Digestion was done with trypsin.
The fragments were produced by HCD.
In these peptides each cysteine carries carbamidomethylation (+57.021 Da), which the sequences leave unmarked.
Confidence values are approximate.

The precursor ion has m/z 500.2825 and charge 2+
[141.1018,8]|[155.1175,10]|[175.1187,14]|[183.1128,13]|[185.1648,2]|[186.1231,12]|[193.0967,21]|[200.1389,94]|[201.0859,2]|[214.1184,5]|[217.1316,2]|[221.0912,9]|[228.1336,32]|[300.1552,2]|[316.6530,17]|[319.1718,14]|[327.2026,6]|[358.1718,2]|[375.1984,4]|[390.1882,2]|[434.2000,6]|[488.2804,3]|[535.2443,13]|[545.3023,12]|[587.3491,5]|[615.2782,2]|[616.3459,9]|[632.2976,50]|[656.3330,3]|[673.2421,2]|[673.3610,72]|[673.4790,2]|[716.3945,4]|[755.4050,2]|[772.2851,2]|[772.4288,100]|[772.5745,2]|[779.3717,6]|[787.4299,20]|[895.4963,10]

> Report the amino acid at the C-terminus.
Arginine, symbol R.

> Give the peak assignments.
y1 = 175.1187, a2 = 200.1389, AE internal = 201.0859, b2 = 228.1336, b3 = 327.2026, y3-NH3 = 358.1718, y3 = 375.1984, y4 = 488.2804, y5 = 545.3023, y6 = 616.3459, y7-NH3 = 656.3330, y7 = 673.3610, y8-NH3 = 755.4050, y8 = 772.4288

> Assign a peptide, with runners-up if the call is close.
1. NIVGAGLAER 0.99
Probable second peptide in the scan: GYFPTDGSR/2 at m/z 500.23, with b2 = 221.0912, y3 = 319.1718, y4 = 434.2000, y5 = 535.2443, y6 = 632.2976, y7 = 779.3717